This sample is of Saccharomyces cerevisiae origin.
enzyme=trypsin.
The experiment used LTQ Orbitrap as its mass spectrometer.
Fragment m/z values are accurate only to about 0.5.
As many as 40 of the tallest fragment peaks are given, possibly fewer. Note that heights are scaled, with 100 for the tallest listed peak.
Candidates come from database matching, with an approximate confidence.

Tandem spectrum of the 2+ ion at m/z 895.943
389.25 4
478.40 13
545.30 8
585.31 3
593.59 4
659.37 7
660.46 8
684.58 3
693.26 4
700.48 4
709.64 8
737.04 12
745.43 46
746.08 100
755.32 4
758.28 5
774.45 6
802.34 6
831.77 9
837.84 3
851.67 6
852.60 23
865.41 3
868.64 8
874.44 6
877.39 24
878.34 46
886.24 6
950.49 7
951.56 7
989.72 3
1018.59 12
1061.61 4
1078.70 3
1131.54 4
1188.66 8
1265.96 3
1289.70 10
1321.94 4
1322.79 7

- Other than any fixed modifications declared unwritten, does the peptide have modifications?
  Yes, the peptide is modified: carbamidomethylation on C9.

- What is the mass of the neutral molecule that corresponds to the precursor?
  M = (m/z − 1.00728) × 2 = 1789.871 Da.

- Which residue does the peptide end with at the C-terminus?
  That is arginine (R).

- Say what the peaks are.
  389.25 y(3) +DVR; 745.43 y(6) +QDL; 1018.59 y(8) +IC(cam); 1131.54 y(9) +I; 1188.66 y(10) +G; 1289.70 y(11) +T; 709.64 y(12)^2 +Q; 831.77 y(14)^2 +ML; 660.46 b(6); 585.31 b(5)-H2O; 868.64 b(8)-H2O

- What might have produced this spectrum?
  EMLQTGIIC(cam)QDLDVR
Confidence: almost certain, 99%